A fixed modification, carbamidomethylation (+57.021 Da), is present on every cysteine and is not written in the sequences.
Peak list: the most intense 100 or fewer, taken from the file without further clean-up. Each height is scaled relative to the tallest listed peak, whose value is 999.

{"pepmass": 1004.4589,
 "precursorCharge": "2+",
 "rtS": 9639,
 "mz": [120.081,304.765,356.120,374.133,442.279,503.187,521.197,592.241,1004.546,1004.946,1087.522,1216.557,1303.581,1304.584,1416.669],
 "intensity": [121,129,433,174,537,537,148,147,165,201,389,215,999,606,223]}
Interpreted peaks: 120.081 immonium F | 356.120 b4-H2O | 374.133 b4 | 442.279 y4 | 503.187 b5-H2O | 521.197 b5 | 592.241 b6 | 1087.522 y9 | 1216.557 y10 | 1303.581 y11 | 1304.584 y11 isotope | 1416.669 y12
Best hit: [+43.0058]-ADGSFAISEDTWNEPLGR (40%) / other (60%)
Neutral mass: 2006.903 Da

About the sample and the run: The peptides result from digestion with trypsin. Spectra from Q Exactive.